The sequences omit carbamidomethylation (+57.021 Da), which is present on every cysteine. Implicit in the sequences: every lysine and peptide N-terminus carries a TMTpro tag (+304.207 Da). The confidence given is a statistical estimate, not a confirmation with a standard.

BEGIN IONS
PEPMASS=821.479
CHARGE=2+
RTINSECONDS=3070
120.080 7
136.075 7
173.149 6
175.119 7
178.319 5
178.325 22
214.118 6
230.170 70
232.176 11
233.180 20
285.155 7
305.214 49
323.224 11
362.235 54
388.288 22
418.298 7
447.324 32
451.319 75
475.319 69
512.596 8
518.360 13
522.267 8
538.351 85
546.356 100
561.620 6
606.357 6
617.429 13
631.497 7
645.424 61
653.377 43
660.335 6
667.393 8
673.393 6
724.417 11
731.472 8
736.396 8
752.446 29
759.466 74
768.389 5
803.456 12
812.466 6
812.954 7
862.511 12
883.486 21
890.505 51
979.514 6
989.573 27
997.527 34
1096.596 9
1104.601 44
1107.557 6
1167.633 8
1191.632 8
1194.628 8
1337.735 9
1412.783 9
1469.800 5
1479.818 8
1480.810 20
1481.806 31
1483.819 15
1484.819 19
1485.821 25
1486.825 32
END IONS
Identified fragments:
y1+ +K: 451.319
y2+ +S: 538.351
y3+ +D: 653.377
y4+ +V: 752.446
y5+ +M: 883.486
y6+ +N: 997.527
y7+ +V: 1096.596
y8+ +A: 1167.633
b1+ +G: 362.235
b2+ +L: 475.319
b3+ +A: 546.356
b4+ +V: 645.424
b5+ +N: 759.466
b6+ +M: 890.505
b7+ +V: 989.573
b8+ +D: 1104.601
b9+ +S: 1191.632
y6-H2O+: 979.514
a2+: 447.324
a3+: 518.360
a4+: 617.429
a5+: 731.472
a6+: 862.511
precursor-H2O++: 812.466
internal VN: 214.118
internal AVN: 285.155
intact tag: 305.214
First choice: GLAVNMVDSK (high, 99%)
PTMs: only the fixed ones; Molecular formula: C59[13C]14H126N14[15N]4O21S; Theoretical neutral mass: 1640.9417 Da; Backbone bonds with an ion: 9 of 9; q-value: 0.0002; Precursor neutral mass: 1640.943 Da; Stretches of unproven order: none

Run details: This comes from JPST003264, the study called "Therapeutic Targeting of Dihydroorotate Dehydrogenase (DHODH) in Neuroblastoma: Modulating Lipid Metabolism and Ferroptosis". Organism(s): Homo sapiens. Recorded for this sample: strain: SK-N-BE(2)C; material: cells; medium: DMEM with 10% fetal bovine serum; mixed conditions: Regorafenib vs DMSO vehicle, DHODH shRNA knockdown vs LacZ control; fraction: fraction 7. Proteins were proteolysed with trypsin. The spectra come from Orbitrap Fusion Lumos, and fragmentation was by HCD.